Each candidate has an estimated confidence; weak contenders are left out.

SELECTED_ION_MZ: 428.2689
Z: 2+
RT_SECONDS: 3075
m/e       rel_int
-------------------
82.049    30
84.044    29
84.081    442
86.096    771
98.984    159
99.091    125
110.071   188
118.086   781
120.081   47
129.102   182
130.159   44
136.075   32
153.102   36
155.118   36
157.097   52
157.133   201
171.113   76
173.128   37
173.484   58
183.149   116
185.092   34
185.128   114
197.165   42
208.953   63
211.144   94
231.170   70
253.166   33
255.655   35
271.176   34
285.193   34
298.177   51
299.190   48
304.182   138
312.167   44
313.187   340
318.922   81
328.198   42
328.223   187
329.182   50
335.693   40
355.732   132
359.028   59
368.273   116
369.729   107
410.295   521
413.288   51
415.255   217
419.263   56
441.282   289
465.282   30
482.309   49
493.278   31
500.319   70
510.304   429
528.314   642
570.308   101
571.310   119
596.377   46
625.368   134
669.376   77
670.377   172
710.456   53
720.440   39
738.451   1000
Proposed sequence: KAAGLSPLV, 99%
PTMs: none | Chemical formula: C39H70N10O11 | Matched intensity: 67% | Bonds covered: 6 of 8 | Protein match: Sterol regulatory element-binding protein 1 (SREBF1, P36956) | Residues the ladder does not order: K1-A3
What each peak is: 84.081: immonium K-NH3 | 86.096: immonium L/I | 118.086: y1 | 157.097: int. SP-CO | 171.113: int. GL | 183.149: int. PL-CO | 185.092: int. SP | 211.144: int. PL | 231.170: y2 | 253.166: b3-H2O | 255.655: b6-H2O^2+ | 271.176: b3 | 298.177: int. LSP | 304.182: b7-H2O^2+ | 313.187: b7^2+ | 328.198: b4 | 328.223: y3 | 329.182: int. AGLS | 369.729: b8^2+ | 413.288: a5 | 415.255: y4 | 419.263: precursor-H2O^2+ | 441.282: b5 | 500.319: a6 | 510.304: b6-H2O | 528.314: b6 | 625.368: b7 | 710.456: a8 | 720.440: b8-H2O | 738.451: b8

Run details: Species sampled: Homo sapiens. Sample conditions: run type: fraction series; strain: SK-N-MC expressing HLA-A*02:01; material: cells; health: Ewing sarcoma; treatment: interferon gamma; dose: 100 IU/mL; time: 24 h; extract: HLA class I peptides (bb7.2 immunoprecipitation); fraction: 9. Protease: none. Measured on Orbitrap Fusion (HCD).